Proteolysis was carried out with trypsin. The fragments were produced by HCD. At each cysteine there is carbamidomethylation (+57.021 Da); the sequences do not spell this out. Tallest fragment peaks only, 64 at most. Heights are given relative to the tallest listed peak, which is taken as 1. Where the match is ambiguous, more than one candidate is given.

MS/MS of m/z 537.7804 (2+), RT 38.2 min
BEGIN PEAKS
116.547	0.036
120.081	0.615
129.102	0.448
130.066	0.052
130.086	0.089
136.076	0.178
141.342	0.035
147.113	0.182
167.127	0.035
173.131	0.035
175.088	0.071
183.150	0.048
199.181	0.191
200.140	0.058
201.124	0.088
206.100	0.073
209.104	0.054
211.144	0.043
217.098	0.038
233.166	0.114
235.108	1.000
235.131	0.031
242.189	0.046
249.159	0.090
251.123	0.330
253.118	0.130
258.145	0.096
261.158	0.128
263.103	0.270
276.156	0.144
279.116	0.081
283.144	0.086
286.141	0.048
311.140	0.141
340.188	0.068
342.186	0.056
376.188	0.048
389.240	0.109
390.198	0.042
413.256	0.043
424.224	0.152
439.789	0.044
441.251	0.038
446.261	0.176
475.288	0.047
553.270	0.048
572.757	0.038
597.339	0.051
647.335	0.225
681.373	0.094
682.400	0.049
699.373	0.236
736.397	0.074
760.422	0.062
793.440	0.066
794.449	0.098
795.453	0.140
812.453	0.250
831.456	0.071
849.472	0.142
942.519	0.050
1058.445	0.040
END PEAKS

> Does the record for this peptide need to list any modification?
No modifications to list.

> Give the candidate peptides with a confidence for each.
* DFLYFIEK, secure, 99%

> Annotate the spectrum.
147.11 (y1) | 276.16 (y2) | 389.24 (y3) | 699.37 (y5) | 812.45 (y6) | 263.10 (b2) | 376.19 (b3) | 129.10 (y1-H2O) | 130.09 (y1-NH3) | 258.15 (y2-H2O) | 794.45 (y6-H2O) | 235.11 (a2) | 283.14 (int. YF-CO) | 311.14 (int. YF) | 424.22 (int. FLY) | 553.27 (int. YFIE) | 120.08 (F immonium) | 136.08 (Y immonium)
Likely also present: LKPPFVVALGDLTNK, charge 3, m/z 537.99; its peaks: 242.19 (b2) | 261.16 (y2) | 475.29 (y4) | 647.34 (y6) | 760.42 (y7) | 831.46 (y8)